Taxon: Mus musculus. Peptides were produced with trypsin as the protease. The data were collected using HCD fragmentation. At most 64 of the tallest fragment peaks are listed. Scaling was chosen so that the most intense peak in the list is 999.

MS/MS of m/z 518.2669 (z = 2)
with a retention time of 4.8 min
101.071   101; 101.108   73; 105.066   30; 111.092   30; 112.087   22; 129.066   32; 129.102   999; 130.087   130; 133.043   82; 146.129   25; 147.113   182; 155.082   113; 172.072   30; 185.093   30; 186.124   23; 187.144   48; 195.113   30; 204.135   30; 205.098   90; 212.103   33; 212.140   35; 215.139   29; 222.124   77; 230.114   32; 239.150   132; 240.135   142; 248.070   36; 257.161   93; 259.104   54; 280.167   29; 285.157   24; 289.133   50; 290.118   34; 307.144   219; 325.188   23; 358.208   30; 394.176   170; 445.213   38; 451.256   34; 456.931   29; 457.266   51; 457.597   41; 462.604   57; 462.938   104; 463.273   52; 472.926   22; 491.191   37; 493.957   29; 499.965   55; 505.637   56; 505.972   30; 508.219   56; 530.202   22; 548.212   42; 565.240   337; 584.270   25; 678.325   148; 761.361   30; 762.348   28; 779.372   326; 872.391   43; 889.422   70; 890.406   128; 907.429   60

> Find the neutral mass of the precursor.
First m/z − 1.00728, then × 2: 1034.519 Da.

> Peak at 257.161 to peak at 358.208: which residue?
The interval measures 101.047 and matches threonine (T), residue mass 101.048.

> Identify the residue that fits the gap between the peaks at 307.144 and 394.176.
Measured gap 87.032 versus residue mass 87.032: a match to serine (S).

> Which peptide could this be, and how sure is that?
KQTIGNSC(cam)K 99%

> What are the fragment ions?
129.102 is y1-H2O, 565.240 is y5, 779.372 is y7, 307.144 is y2, 147.113 is y1, 394.176 is y3, 678.325 is y6, 240.135 is b2-NH3, 239.150 is b2-H2O, 130.087 is y1-NH3, 890.406 is y8-NH3, 101.071 is Q immonium, 257.161 is b2, 133.043 is C(cam) immonium, 101.108 is a1, 889.422 is b8, 907.429 is y8, 508.219 is y4, 259.104 is int(GNS), 289.133 is y2-H2O, 187.144 is int(TI-CO), 872.391 is b8-NH3, 548.212 is y5-NH3, 445.213 is b8++, 491.191 is y4-NH3, 248.070 is int(SC(cam)), 290.118 is y2-NH3, 212.103 is int(QT-H2O), 230.114 is int(QT), 761.361 is y7-H2O, 358.208 is b3, 172.072 is int(GN), 215.139 is int(TI), 762.348 is y7-NH3, 285.157 is int(IGN)